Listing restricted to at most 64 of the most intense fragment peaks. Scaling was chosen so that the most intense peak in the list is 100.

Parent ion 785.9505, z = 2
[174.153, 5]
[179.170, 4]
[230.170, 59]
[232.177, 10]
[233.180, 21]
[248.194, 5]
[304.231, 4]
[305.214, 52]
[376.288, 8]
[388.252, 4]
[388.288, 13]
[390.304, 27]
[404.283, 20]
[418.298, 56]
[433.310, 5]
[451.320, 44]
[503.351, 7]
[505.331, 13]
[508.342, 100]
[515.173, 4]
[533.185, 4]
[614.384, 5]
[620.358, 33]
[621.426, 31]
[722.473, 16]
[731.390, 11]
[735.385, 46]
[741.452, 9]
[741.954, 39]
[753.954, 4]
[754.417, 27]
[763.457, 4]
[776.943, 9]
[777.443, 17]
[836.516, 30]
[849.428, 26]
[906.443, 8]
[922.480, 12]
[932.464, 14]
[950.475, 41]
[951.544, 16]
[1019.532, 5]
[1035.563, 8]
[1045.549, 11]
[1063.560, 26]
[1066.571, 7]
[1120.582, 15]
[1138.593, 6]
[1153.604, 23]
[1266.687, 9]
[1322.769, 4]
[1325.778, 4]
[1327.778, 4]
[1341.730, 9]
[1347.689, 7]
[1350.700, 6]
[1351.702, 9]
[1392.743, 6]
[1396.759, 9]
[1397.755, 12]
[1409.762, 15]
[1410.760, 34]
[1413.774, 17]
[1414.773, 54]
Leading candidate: [+304.2071]-LSDDNTIGK[+304.2071] (confidence 99%)
Monoisotopic mass: 1569.8859 Da
Share of listed intensity explained: 58%
Bond coverage: 8 of 8
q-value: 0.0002
Order taken from the database: none
Explained peaks: 305.214: intact tag | 390.304: a1 | 418.298: b1 | 433.310: y1-H2O | 451.320: y1 | 505.331: b2 | 508.342: y2 | 620.358: b3 | 621.426: y3 | 722.473: y4 | 735.385: b4 | 776.943: p-H2O 2+ | 777.443: p-NH3 2+ | 836.516: y5 | 849.428: b5 | 922.480: a6 | 932.464: b6-H2O | 950.475: b6 | 951.544: y6 | 1035.563: a7 | 1045.549: b7-H2O | 1063.560: b7 | 1066.571: y7 | 1120.582: b8 | 1153.604: y8

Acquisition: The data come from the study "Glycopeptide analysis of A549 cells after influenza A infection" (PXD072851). Experimental condition: organism: Homo sapiens; influenza A virus; strain: A549; material: cells; fraction: F14. Proteolytic enzyme: trypsin. Fragment ions were generated by HCD.